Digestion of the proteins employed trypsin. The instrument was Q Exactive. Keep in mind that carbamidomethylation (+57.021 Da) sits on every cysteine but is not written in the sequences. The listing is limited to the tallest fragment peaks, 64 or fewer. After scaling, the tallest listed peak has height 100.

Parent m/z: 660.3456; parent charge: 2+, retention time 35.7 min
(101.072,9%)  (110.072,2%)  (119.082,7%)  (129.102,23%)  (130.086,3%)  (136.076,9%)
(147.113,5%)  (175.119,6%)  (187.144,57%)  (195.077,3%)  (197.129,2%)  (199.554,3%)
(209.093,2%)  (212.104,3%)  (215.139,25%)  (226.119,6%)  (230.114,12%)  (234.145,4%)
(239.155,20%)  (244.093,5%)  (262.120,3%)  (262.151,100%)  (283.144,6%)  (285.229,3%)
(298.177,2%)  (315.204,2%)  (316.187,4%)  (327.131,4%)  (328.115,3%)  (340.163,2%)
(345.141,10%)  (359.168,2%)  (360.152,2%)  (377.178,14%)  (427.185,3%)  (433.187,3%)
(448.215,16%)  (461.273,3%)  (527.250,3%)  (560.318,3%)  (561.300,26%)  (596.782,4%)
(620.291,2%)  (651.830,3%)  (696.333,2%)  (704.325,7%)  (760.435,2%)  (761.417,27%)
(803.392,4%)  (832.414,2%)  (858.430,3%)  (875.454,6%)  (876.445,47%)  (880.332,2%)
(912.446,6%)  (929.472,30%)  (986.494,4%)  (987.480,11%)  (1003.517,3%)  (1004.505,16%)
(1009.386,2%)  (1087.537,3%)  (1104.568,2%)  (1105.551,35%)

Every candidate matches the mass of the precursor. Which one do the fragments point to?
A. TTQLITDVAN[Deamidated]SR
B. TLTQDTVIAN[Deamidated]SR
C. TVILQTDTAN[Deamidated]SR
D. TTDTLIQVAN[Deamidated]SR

Answer: B, TLTQDTVIAN[Deamidated]SR. Series b and y, matched ions: 5 for A, 11 for B, 4 for C and 4 for D.

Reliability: near certain
Interpreted peaks: y2 (262.151), a2 (187.144), y8 (876.445), y10 (1105.551), y7 (761.417), y5 (561.300), b2 (215.139), y9 (1004.505), y4 (448.215), y3 (377.178), internal-TQ (230.114), y9-NH3 (987.480), internal-TQD (345.141), Imm-Q (101.072), y1 (175.119), internal-QD (244.093), y9-H2O (986.494), b3 (316.187), internal-TQD-H2O (327.131), internal-TQ-H2O (212.104), y10-H2O (1087.537), y8-H2O (858.430), precursor-NH3(2+) (651.830), y3-H2O (359.168), b3-H2O (298.177), b2-H2O (197.129), y3-NH3 (360.152)